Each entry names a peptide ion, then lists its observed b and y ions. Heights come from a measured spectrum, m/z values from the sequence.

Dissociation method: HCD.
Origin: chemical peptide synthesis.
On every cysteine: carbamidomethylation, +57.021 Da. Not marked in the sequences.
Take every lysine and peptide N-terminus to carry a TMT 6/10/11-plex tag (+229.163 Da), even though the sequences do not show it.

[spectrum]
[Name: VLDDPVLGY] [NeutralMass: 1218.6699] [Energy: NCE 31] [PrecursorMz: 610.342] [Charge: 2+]
ProductMz	height [%]	assignment
182.08	18.99	y1
239.10	20.00	y2
329.24	3.00	b1
352.19	7.00	y3
442.32	3.00	b2
557.35	12.00	b3
672.38	83.01	b4
769.43	31.01	b5
868.50	100.00	b6
981.58	14.00	b7
1038.60	5.00	b8

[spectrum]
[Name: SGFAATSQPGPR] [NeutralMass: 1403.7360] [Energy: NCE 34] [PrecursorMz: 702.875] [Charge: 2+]
ProductMz	height [%]	assignment
175.12	18.18	y1
272.17	13.64	y2
317.20	79.54	b1
329.19	4.54	y3
374.22	45.46	b2
426.25	100.00	y4
521.29	68.16	b3
554.30	13.64	y5
592.33	68.16	b4
641.34	27.27	y6
663.37	65.92	b5
742.38	31.81	y7
764.41	45.46	b6
813.42	43.19	y8
851.45	31.81	b7
884.46	54.54	y9
979.50	95.46	b8
1031.53	20.46	y10
1088.55	47.73	y11
1133.58	13.64	b10

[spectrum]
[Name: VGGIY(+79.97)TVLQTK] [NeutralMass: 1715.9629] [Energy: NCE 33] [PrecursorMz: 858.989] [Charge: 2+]
ProductMz	height [%]	assignment
329.24	100.00	b1
376.28	56.01	y1
386.26	42.99	b2
443.28	28.00	b3
477.32	58.01	y2
556.37	31.01	b4
605.38	50.00	y3
718.47	38.99	y4
799.40	11.00	b5
817.53	13.00	y5
900.44	12.00	b6
918.58	14.00	y6
999.51	22.00	b7
1112.60	21.00	b8
1161.61	12.00	y7
1240.65	12.00	b9
1274.70	4.00	y8
1331.72	9.00	y9
1388.74	29.00	y10

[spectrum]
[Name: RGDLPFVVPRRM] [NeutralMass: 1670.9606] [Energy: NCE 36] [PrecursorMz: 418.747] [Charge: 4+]
ProductMz	height [%]	assignment
193.64	3.00	b1²⁺
222.15	2.00	b2²⁺
279.66	100.00	b3²⁺
280.16	24.00	y4²⁺
306.16	3.00	y2
329.69	1.00	y5²⁺
334.53	5.00	y8³⁺
336.21	33.01	b4²⁺
379.23	6.00	y6²⁺
384.73	23.00	b5²⁺
452.76	15.00	y7²⁺
456.28	1.00	b10³⁺
458.27	52.00	b6²⁺
501.29	33.01	y8²⁺
507.80	17.00	b7²⁺
508.31	11.00	b11³⁺
557.33	2.00	b8²⁺
557.83	13.00	y9²⁺
558.32	12.00	b3
559.31	5.00	y4
643.86	1.00	y11²⁺
658.38	1.00	y5
671.40	2.00	b4
757.45	1.00	y6
915.52	5.00	b6

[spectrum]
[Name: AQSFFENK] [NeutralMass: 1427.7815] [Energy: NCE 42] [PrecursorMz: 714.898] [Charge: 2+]
ProductMz	height [%]	assignment
301.21	81.01	b1
376.28	100.00	y1
429.27	60.01	b2
490.32	43.99	y2
516.30	47.00	b3
619.36	22.00	y3
663.37	42.99	b4
766.43	28.00	y4
810.43	27.00	b5
913.50	17.00	y5
939.48	24.00	b6
1000.53	13.00	y6
1053.52	15.00	b7
1128.59	6.00	y7

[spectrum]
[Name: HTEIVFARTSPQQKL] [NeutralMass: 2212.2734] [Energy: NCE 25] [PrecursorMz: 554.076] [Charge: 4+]
ProductMz	height [%]	assignment
132.10	2.67	y1
234.64	2.67	b2²⁺
299.16	38.67	b3²⁺
309.21	2.67	y3²⁺
355.71	64.01	b4²⁺
367.23	8.00	b1
396.24	1.33	y8³⁺
405.24	25.34	b5²⁺
421.77	6.67	y5²⁺
457.92	6.67	b10³⁺
468.28	4.00	b2
468.94	2.67	y10³⁺
478.77	2.67	b6²⁺
489.36	30.66	y2
501.97	4.00	y11³⁺
514.29	1.33	b7²⁺
532.96	12.00	b12³⁺
539.66	1.33	y12³⁺
575.65	4.00	b13³⁺
592.34	2.67	b8²⁺
593.86	4.00	y8²⁺
597.32	37.33	b3
617.42	25.34	y3
629.38	24.00	y9²⁺
642.87	1.33	b9²⁺
686.38	21.34	b10²⁺
694.73	13.33	b14³⁺
702.91	100.00	y10²⁺
710.40	29.32	b4
745.48	2.67	y4
752.45	50.68	y11²⁺
798.94	17.33	b12²⁺
808.99	16.00	y12²⁺
809.47	22.67	b5
873.51	1.33	y13²⁺

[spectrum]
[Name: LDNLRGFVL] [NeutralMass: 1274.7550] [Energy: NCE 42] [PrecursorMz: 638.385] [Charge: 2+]
ProductMz	height [%]	assignment
132.10	13.00	y1
231.17	39.99	y2
343.25	41.99	b1
421.26	43.99	b5²⁺
449.77	16.00	b6²⁺
458.28	100.00	b2
523.30	20.00	b7²⁺
572.32	87.01	b3
572.84	10.00	b8²⁺
591.36	10.00	y5
685.41	35.01	b4
704.45	9.00	y6
818.49	50.00	y7
898.53	1.00	b6
933.52	18.01	y8
1045.60	2.00	b7

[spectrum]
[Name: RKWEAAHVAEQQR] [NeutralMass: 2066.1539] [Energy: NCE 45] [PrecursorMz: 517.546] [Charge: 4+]
ProductMz	height [%]	assignment
175.12	47.00	y1
303.18	9.00	y2
353.56	15.00	b4³⁺
377.23	10.00	b5³⁺
386.27	4.00	b1
400.91	17.00	b6³⁺
431.24	21.00	y3
446.60	11.00	b7³⁺
465.31	5.00	b3²⁺
529.83	68.02	b4²⁺
560.28	27.00	y4
565.35	64.99	b5²⁺
600.87	71.00	b6²⁺
631.32	100.00	y5
669.40	14.00	b7²⁺
730.38	35.01	y6

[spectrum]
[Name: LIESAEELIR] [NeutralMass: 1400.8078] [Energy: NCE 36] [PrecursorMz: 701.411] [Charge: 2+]
ProductMz	height [%]	assignment
175.12	81.98	y1
288.20	7.00	y2
343.25	79.98	b1
401.29	37.99	y3
456.34	33.01	b2
530.33	35.01	y4
585.38	28.00	b3
659.37	7.00	y5
672.41	24.00	b4
730.41	9.00	y6
743.45	29.00	b5
817.44	41.99	y7
872.49	50.00	b6
946.48	45.00	y8
1001.54	100.00	b7
1059.57	79.98	y9
1114.62	46.00	b8
1227.70	22.00	b9

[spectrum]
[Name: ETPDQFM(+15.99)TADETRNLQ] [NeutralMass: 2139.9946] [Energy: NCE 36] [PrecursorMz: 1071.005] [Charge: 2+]
ProductMz	height [%]	assignment
147.08	9.00	y1
260.16	5.00	y2
359.21	100.00	b1
374.20	1.00	y3
460.26	83.01	b2
530.30	12.00	y4
631.35	42.99	y5
672.34	77.98	b4
760.39	52.98	y6
800.40	25.00	b5
875.42	9.00	y7
884.41	2.00	b13²⁺
941.43	1.00	b14²⁺
946.46	24.00	y8
947.47	20.00	b6
1047.51	12.00	y9
1094.50	2.00	b7
1341.61	1.00	y11
1381.61	2.00	b10
1469.67	2.00	y12

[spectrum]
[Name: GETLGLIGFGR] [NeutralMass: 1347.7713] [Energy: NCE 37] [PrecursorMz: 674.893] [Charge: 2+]
ProductMz	height [%]	assignment
175.12	52.98	y1
232.14	9.00	y2
287.19	15.00	b1
379.21	6.00	y3
416.23	36.01	b2
436.23	23.00	y4
517.28	31.01	b3
549.31	14.00	y5
630.37	23.00	b4
662.40	6.00	y6
687.39	100.00	b5
719.42	29.00	y7
800.47	99.02	b6
832.50	18.01	y8
913.56	28.00	b7
933.55	36.01	y9
970.58	34.01	b8
1062.59	9.00	y10
1117.65	6.00	b9

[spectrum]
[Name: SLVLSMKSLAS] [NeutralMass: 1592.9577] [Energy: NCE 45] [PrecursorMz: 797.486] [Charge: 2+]
ProductMz	height [%]	assignment
177.09	1.00	y2
317.20	89.01	b1
430.29	100.00	b2
529.35	79.98	b3
533.31	2.00	y8²⁺
609.39	12.00	b7²⁺
642.44	36.01	b4
652.90	8.00	b8²⁺
709.45	3.00	b9²⁺
729.47	30.00	b5
734.46	8.00	y5
860.51	6.00	b6
865.50	5.00	y6
952.53	7.00	y7
1065.62	4.00	y8
1164.69	2.00	y9